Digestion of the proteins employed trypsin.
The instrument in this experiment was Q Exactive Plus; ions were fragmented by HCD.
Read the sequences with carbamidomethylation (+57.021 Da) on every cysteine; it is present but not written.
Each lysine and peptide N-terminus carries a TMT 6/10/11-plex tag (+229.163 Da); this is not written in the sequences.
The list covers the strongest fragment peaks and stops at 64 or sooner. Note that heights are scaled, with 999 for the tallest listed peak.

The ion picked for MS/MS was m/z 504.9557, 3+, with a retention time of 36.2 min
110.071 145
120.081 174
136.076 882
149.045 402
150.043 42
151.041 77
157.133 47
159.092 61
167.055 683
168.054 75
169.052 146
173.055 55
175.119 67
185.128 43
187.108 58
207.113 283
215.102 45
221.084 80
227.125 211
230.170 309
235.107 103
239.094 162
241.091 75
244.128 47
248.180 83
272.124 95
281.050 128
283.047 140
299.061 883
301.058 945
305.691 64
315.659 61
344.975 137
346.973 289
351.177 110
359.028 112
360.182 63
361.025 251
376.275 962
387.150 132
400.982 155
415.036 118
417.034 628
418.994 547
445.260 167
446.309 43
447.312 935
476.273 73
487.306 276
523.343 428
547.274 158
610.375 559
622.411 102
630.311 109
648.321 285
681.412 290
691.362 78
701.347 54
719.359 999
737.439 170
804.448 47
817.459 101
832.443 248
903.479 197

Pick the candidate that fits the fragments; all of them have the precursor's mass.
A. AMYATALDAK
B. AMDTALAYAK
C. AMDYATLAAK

B, which is AMDTALAYAK. Count of matched b and y ions: 2 for A, 10 for B and 3 for C.

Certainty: 99%
Assigned peaks:
* 136.076 = Imm-Y
* 230.170 = intact tag
* 305.691 = y3 2+
* 376.275 = y1
* 447.312 = y2
* 547.274 = b3
* 610.375 = y3
* 630.311 = b4-H2O
* 648.321 = b4
* 681.412 = y4
* 691.362 = a5
* 701.347 = b5-H2O
* 719.359 = b5
* 804.448 = a6
* 832.443 = b6
* 903.479 = b7